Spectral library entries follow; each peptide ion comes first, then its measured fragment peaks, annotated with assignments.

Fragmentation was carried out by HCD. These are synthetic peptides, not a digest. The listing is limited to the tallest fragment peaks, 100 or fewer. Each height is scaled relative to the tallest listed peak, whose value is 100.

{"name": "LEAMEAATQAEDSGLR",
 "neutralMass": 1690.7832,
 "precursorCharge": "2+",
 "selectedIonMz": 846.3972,
 "mz": [111.686, 174.837, 175.119, 183.816, 189.480, 196.702, 201.086, 201.124, 203.084, 215.138, 243.133, 261.090, 289.466, 306.914, 314.171, 332.127, 360.946, 385.210, 403.166, 432.258, 445.212, 461.176, 521.796, 547.283, 574.258, 617.284, 636.519, 645.292, 671.317, 676.328, 681.270, 716.331, 736.983, 747.365, 755.329, 806.369, 817.355, 837.390, 875.419, 885.442, 891.405, 918.590, 945.429, 972.488, 976.467, 992.461, 1007.206, 1029.483, 1047.506, 1100.525, 1118.542, 1122.001, 1209.379, 1247.580, 1327.604, 1333.816, 1337.994, 1349.786, 1378.628, 1449.662, 1566.363],
 "intensity": [4.0, 4.1, 14.7, 5.1, 8.0, 5.1, 4.3, 11.2, 8.6, 17.2, 47.9, 12.2, 6.5, 8.7, 75.2, 26.2, 6.6, 10.2, 16.7, 18.7, 11.0, 7.0, 8.5, 16.9, 9.7, 8.0, 8.1, 15.6, 8.6, 26.3, 16.7, 12.6, 8.3, 51.8, 8.1, 12.0, 8.0, 12.1, 48.4, 9.4, 14.5, 7.7, 9.2, 7.7, 100.0, 7.6, 8.1, 11.8, 95.3, 9.9, 89.7, 8.0, 9.1, 67.4, 9.4, 9.4, 7.9, 9.2, 28.0, 26.3, 8.1],
 "assignment": ["", "", "y1", "", "", "", "internal-EA", "", "internal-AM", "a2", "b2", "internal-ME", "", "", "b3", "internal-EAM", "", "", "internal-AMEA", "y4", "b4", "", "", "y5", "b5", "", "", "b6", "", "y6", "", "b7", "", "y7", "", "", "", "prec-18^2", "y8", "", "", "", "b9", "", "y9", "", "", "y10-18", "y10", "y11-18", "y11", "", "", "y12", "", "", "", "", "y13", "y14", ""]}
Confidence: confident, 99%

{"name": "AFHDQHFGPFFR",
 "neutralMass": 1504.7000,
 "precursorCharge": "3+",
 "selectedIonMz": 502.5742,
 "mz": [110.071, 120.081, 129.102, 136.076, 147.113, 157.134, 175.119, 185.128, 191.118, 199.181, 201.123, 215.139, 219.113, 227.176, 229.118, 243.134, 245.186, 245.612, 249.098, 253.093, 258.108, 259.609, 279.098, 283.144, 283.658, 290.171, 311.139, 314.207, 319.146, 325.187, 333.143, 338.162, 342.202, 343.197, 346.152, 354.664, 356.172, 361.654, 368.160, 368.662, 371.192, 381.151, 385.703, 388.188, 402.224, 423.746, 428.198, 429.872, 442.196, 454.232, 457.209, 458.298, 469.257, 470.618, 470.707, 470.952, 471.201, 476.621, 478.895, 482.223, 484.204, 484.278, 485.271, 490.895, 493.284, 494.261, 496.266, 496.570, 496.902, 509.257, 509.751, 518.211, 518.262, 561.335, 563.847, 566.309, 575.775, 577.293, 581.774, 596.323, 599.258, 619.324, 620.388, 623.331, 635.800, 639.859, 644.305, 649.367, 652.861, 664.326, 665.280, 708.319, 717.835, 736.317, 762.452, 770.399, 777.412, 821.442, 906.452, 907.452],
 "intensity": [13.3, 39.4, 6.5, 10.1, 5.3, 2.7, 7.3, 2.7, 31.5, 5.0, 12.7, 5.9, 8.4, 3.7, 12.0, 3.4, 3.1, 2.8, 5.9, 11.3, 5.9, 4.0, 9.1, 7.2, 20.7, 4.1, 6.5, 4.5, 3.0, 4.8, 6.3, 4.7, 4.2, 3.8, 5.1, 33.6, 10.4, 3.9, 6.5, 35.9, 7.9, 3.0, 6.3, 5.4, 10.8, 3.1, 18.9, 100.0, 23.7, 9.1, 7.2, 4.2, 3.4, 3.8, 23.6, 4.7, 23.8, 3.1, 27.2, 3.0, 2.8, 3.2, 2.7, 15.0, 11.0, 3.7, 3.9, 4.8, 7.2, 17.6, 29.2, 6.5, 12.7, 3.6, 3.1, 30.4, 31.1, 4.7, 5.5, 2.7, 5.0, 3.1, 6.6, 74.2, 3.0, 3.4, 97.1, 3.5, 6.5, 17.5, 2.8, 4.7, 4.6, 20.2, 3.5, 32.1, 14.4, 3.4, 2.8, 4.2],
 "assignment": ["imm. H", "imm. F", "", "", "", "", "y1", "", "a2", "", "", "", "b2", "", "", "", "", "", "", "internal-HD", "", "", "", "", "y4^2", "", "", "", "", "", "", "b3-18", "", "", "", "", "b3", "", "", "b6^2", "", "internal-HDQ", "y6^2", "", "", "", "", "y10^3", "b7^2", "y7^2", "", "", "y3", "", "b8^2", "", "b4", "", "y11^3", "", "", "", "", "", "", "", "", "prec-18^3", "prec-17^3", "", "y8-17^2", "internal-HDQH", "y8^2", "", "", "y4", "y9^2", "", "", "", "b5", "", "", "y5", "", "", "y10^2", "", "", "", "", "a6", "y11^2", "b6", "", "y6", "", "", "", "y7"]}
Confidence: confident, 99%

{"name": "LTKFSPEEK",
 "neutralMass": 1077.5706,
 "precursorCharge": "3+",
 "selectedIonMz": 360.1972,
 "mz": [120.081, 125.108, 129.102, 130.086, 139.087, 142.123, 147.113, 152.107, 155.082, 155.118, 157.097, 169.134, 171.113, 175.119, 185.128, 186.124, 187.144, 195.113, 196.108, 199.108, 207.113, 212.139, 213.124, 215.139, 222.124, 227.103, 230.150, 231.657, 235.108, 240.134, 242.624, 251.629, 258.145, 259.092, 266.168, 272.161, 275.173, 276.155, 276.170, 280.165, 289.171, 295.145, 304.165, 314.134, 323.699, 328.692, 335.207, 337.697, 340.846, 342.181, 343.234, 349.223, 354.194, 356.145, 363.202, 374.155, 377.218, 386.215, 387.187, 391.197, 394.244, 405.198, 412.255, 423.721, 424.213, 430.266, 432.726, 436.256, 443.176, 446.240, 461.201, 461.238, 464.250, 465.724, 466.229, 472.292, 474.245, 479.237, 483.250, 485.245, 488.243, 489.240, 490.263, 490.303, 492.245, 499.763, 502.251, 559.323, 561.301, 571.273, 577.335, 589.283, 590.243, 672.333, 690.345, 700.330, 718.340, 736.351, 819.388, 864.448],
 "intensity": [13.0, 1.4, 97.6, 6.7, 1.1, 3.8, 12.1, 2.4, 1.1, 1.9, 1.1, 1.7, 2.3, 1.4, 3.7, 2.0, 10.8, 2.5, 2.5, 2.0, 1.4, 11.9, 2.9, 6.2, 1.3, 7.0, 36.4, 3.0, 1.7, 6.8, 1.3, 33.4, 17.3, 1.1, 4.3, 1.2, 14.2, 29.9, 1.6, 3.5, 3.1, 2.1, 2.7, 1.2, 1.8, 1.6, 3.2, 1.0, 1.1, 1.2, 1.3, 2.3, 3.3, 11.4, 2.7, 3.4, 11.1, 2.7, 16.4, 3.1, 1.1, 8.3, 2.8, 3.9, 10.1, 2.3, 31.2, 5.6, 2.1, 4.8, 1.6, 1.7, 8.9, 2.4, 7.5, 2.6, 18.5, 2.7, 89.3, 1.1, 10.6, 1.3, 1.2, 3.0, 1.2, 1.3, 63.1, 2.9, 1.4, 3.2, 7.3, 32.8, 2.1, 1.5, 5.1, 1.5, 11.7, 100.0, 2.2, 1.3],
 "assignment": ["imm. F", "", "y1-18", "y1-17", "", "", "y1", "", "", "", "", "", "", "", "", "", "a2", "", "", "internal-PE-28", "internal-FS-28", "internal-TK-18", "", "b2", "", "internal-PE", "internal-TK", "", "internal-FS", "", "y4-18^2", "y4^2", "y2-18", "internal-EE", "", "", "", "y2", "internal-KF", "b5-18^2", "b5^2", "y5^2", "", "internal-SPE", "", "b6-18^2", "", "b6^2", "", "", "b3", "", "prec-18^3", "internal-PEE", "internal-KFS", "", "internal-TKF", "", "y3-18", "", "", "y3", "", "y7-18^2", "y7-17^2", "", "y7^2", "", "internal-SPEE", "", "internal-FSPE", "", "internal-TKFS", "", "", "b4-18", "y8-18^2", "", "y8^2", "", "", "", "", "b4", "", "", "y4", "b5-18", "", "y5-18", "b5", "y5", "", "", "", "", "y6-18", "y6", "", "y7"]}
Confidence: confident, 99%